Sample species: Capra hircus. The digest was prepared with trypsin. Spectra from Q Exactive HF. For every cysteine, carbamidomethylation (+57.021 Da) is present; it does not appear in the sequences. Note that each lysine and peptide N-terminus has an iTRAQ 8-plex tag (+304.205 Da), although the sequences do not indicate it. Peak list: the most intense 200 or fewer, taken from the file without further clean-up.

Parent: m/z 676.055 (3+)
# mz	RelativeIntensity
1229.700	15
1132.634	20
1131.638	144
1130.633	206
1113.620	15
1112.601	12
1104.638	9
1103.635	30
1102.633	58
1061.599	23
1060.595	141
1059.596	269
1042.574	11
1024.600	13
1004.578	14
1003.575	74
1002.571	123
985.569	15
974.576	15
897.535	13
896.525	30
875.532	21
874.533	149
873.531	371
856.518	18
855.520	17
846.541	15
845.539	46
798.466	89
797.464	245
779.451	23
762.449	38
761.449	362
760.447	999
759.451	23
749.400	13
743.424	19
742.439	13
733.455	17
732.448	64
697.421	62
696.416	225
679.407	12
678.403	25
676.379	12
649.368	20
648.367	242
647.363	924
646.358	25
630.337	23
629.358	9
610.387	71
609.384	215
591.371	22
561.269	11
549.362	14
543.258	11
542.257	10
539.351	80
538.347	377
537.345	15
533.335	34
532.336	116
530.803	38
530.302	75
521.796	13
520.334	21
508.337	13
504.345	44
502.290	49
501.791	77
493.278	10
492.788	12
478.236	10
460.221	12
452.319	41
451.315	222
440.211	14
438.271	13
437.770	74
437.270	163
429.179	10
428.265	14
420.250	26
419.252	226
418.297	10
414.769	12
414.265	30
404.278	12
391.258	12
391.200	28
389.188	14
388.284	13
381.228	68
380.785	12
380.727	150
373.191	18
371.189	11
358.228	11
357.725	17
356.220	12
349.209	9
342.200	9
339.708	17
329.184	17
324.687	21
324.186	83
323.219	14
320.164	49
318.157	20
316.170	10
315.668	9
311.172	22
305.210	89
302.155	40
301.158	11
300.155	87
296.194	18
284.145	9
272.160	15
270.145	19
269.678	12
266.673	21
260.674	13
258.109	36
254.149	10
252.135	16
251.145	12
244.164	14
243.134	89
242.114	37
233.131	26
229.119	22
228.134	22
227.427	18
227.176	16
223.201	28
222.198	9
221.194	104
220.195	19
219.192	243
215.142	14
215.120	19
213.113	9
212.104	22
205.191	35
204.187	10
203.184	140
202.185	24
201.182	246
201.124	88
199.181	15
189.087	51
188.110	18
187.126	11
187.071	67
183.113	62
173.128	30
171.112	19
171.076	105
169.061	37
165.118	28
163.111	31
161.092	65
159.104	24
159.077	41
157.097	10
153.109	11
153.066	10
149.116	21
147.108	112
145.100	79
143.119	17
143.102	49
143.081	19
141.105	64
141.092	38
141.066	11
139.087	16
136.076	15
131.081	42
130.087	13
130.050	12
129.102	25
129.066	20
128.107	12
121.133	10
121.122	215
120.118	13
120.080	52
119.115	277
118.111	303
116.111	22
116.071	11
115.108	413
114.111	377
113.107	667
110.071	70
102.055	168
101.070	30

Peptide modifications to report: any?
No.

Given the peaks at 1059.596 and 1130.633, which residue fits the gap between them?
Gap: 71.037 | Match: alanine (A) | Residue mass: 71.037

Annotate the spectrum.
- 760.447: b4
- 647.363: b3
- 113.107: reporter ion
- 115.108: reporter ion
- 114.111: reporter ion
- 538.347: y2
- 873.531: b5
- 761.449: b4 13C
- 118.111: reporter ion
- 119.115: reporter ion
- 1059.596: b7
- 797.464: y5
- 648.367: b3 13C
- 419.252: b1
- 696.416: y4
- 451.315: y1
- 609.384: y3
- 121.122: reporter ion
- 1130.633: b8
- 102.055: imm(E)
- 874.533: b5 13C
- 1131.638: b8 13C
- 1060.595: b7 13C
- 1002.571: b6
- 532.336: b2
- 171.076: int(TS-H2O)
- 798.466: y5 13C
- 243.134: int(LE)
- 305.210: cleaved tag
- 201.124: int(VT)
- 300.155: int(LEG)
- 539.351: y2 13C
- 1003.575: b6 13C
- 610.387: y3 13C
- 187.071: int(EG)
- 161.092: int(TS-CO)
- 732.448: a4
- 183.113: int(VT-H2O)
- 697.421: y4 13C
- 1102.633: a8
- 189.087: int(TS)
- 845.539: a5
- 504.345: a2
- 131.081: int(SA-CO)
- 452.319: y1 13C
- 159.077: int(SA)
- 762.449: b4 13C2
- 169.061: int(EG-H2O)
- 258.109: int(EGA)
- 533.335: b2 13C
- 173.128: int(VT-CO)
- 1103.635: a8 13C
- 101.070: int(GA-CO)
- 896.525: y6
- 678.403: y4-H2O
- 630.337: b3-NH3
- 1061.599: b7 13C2
- 779.451: y5-H2O
- 229.119: int(LD)
- 591.371: y3-H2O
- 116.111: reporter ion
- 228.134: int(GAV)
- 875.532: b5 13C2
- 520.334: y2-H2O
- 129.066: int(GA)
- 1132.634: b8 13C2
- 649.368: b3 13C2
- 743.424: b4-NH3
- 171.112: int(AV)
- 856.518: b5-H2O 13C
- 143.119: int(AV-CO)
- 855.520: b5-H2O
- 733.455: a4 13C
- 339.708: y4-H2O(2+)
- 227.176: int(LL)
- 199.181: int(LL-CO)
- 846.541: a5 13C
- 974.576: a6
- 1229.700: b9
- 272.160: int(AVT)
- 1004.578: b6 13C2
- 260.674: y2-H2O(2+)
- 120.118: reporter ion
- 742.439: b4-H2O
- 897.535: y6 13C
- 269.678: y2(2+)
- 391.258: a1
- 679.407: y4-H2O 13C
- 371.189: int(LEGA)
- 1042.574: b7-NH3
- 301.158: int(LEG) 13C
- 141.066: int(SA-H2O)
- 254.149: int(AVT-H2O)
- 342.200: int(LDL)
- 629.358: b3-H2O
- 1104.638: a8 13C2

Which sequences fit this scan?
NLDLLEGAVTSASK
Conf.: firm, 99%

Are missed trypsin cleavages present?
No missed cleavages.

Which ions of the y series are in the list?
y1, y2, y3, y4, y5 and y6.

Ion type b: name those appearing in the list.
b1, b2, b3, b4, b5, b6, b7, b8 and b9.

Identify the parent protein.
Pantetheinase (VNN1, A0A452F285), residues 57 to 70; number of other genes with the same peptide: 1.